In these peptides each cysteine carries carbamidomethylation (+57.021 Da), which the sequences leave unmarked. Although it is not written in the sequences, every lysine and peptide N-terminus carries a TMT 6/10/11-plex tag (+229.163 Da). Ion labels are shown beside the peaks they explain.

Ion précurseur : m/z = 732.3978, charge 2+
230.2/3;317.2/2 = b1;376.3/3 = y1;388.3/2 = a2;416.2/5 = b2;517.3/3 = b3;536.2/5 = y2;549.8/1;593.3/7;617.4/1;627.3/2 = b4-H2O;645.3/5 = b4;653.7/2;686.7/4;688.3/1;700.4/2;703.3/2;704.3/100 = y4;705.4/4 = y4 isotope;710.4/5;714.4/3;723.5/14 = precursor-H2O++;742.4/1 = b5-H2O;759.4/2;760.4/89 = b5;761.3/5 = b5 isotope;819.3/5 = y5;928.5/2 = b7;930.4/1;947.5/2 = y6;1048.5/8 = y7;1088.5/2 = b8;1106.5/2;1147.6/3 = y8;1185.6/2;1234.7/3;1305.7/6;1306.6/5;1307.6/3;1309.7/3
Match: SVTQDPACK
Estimated probability: 99%
Alternative assignments: -
Formula: C56[13C]8H108N14[15N]2O20S; Theoretical neutral mass: 1462.7856 Da; Precursor error: -3.1 ppm; Share of listed intensity explained: 82%; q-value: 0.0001; From protein: 3-hydroxyanthranilate 3,4-dioxygenase (Haao, P46953); Peptide ends: one end was not made by the enzyme

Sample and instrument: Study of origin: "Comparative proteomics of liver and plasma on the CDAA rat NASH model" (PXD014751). Organism: Rattus norvegicus. The digestion used trypsin. The fragmentation method was CID, and the measurements were made on Orbitrap Fusion Lumos. Expect fragment mass errors of up to 0.5 m/z.